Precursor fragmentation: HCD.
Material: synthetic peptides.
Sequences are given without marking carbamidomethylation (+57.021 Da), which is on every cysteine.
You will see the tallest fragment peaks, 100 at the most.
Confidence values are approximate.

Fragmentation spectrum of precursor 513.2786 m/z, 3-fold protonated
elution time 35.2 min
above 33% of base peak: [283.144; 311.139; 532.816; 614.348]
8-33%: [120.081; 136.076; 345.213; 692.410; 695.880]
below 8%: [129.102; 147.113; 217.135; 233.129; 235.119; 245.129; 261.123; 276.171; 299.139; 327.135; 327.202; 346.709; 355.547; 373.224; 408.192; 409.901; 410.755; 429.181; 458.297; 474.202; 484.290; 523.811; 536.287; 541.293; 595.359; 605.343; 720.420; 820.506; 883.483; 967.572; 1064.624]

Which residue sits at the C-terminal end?
That is lysine (K).

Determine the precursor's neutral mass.
1536.814 Da, where the mass equals 3 times (m/z − 1.00728).

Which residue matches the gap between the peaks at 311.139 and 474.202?
The distance between the peaks is 163.063, which fits the residue mass of tyrosine (Y), 163.063.

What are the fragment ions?
147.113  y1 +K
345.213  y3 +PT
458.297  y4 +L
595.359  y5 +H
692.410  y6 +P
346.709  y6++
820.506  y7 +K
410.755  y7++
967.572  y8 +F
484.290  y8++
1064.624  y9 +P
532.816  y9++
355.547  y9+++
614.348  y10++ +Y
409.901  y10+++
695.880  y11++ +Y
311.139  b2 +FY
474.202  b3 +Y
129.102  y1-H2O
327.202  y3-H2O
523.811  y9-H2O++
605.343  y10-H2O++
283.144  a2
217.135  int PF-CO
233.129  int YP-CO
235.119  int PH
245.129  int PF
261.123  int YP
276.171  int FK
299.139  int YY-CO
327.135  int YY
373.224  int PFK
408.192  int YPF
536.287  int YPFK
720.420  int PFKPHL
120.081  F immonium
136.076  Y immonium

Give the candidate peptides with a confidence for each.
FYYPFKPHLPTK
Conf.: firm
Alternatives: -